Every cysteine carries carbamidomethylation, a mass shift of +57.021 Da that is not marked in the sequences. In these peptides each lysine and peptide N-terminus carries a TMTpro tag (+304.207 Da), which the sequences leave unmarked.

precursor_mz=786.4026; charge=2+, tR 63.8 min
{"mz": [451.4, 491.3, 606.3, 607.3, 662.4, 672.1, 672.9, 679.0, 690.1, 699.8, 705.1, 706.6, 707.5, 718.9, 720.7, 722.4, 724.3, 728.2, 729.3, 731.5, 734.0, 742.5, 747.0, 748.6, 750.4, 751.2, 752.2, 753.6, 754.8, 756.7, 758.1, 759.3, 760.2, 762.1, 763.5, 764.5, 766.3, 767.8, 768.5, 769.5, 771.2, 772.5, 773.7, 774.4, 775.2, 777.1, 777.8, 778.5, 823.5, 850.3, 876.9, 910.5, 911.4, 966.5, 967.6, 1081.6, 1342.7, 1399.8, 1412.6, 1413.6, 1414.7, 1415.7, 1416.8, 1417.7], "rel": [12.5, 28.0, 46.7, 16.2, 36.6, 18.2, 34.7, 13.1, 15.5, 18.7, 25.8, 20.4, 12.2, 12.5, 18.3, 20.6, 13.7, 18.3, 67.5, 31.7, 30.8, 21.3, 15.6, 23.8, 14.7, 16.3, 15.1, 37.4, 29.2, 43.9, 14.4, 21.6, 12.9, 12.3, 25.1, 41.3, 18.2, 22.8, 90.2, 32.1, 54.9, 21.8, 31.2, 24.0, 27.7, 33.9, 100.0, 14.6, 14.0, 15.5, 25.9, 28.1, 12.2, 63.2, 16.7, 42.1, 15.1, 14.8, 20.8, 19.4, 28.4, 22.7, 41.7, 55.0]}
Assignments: [(451.4, "y1"), (662.4, "y3"), (966.5, "y6"), (1081.6, "y7"), (491.3, "b2"), (606.3, "b3"), (823.5, "b5"), (910.5, "b6"), (777.8, "parent-H2O++"), (607.3, "b3 13C"), (911.4, "b6 13C"), (967.6, "y6 13C")]
Peptide call: ADDGCSPNK (prob. 0.95)
PTMs: only the fixed ones
Chemical formula: C52[13C]14H108N14[15N]4O23S
Intensity explained: 24%
Bonds covered: 5 of 8
Protein: Ly6/PLAUR domain-containing protein 3 (LYPD3, O95274)
Precursor neutral mass: 1570.791 Da
Residues whose order the peaks leave open: A1-D2, G4-C5, P7-N8

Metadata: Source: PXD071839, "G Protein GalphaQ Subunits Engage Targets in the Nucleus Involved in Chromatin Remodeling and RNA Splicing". The sample material stems from Homo sapiens. Recorded for this sample: strain: HEK293A; material: cells; extract: streptavidin pulldown of biotinylated proteins; multiplexed conditions: Galphaq(Q209L)-TurboID, Galphaq(wild type)-TurboID, TurboID-CaaX control. The protease here was trypsin. Instrument: Orbitrap Fusion; fragmentation: CID. The fragment scans are low resolution (about ±0.5 m/z).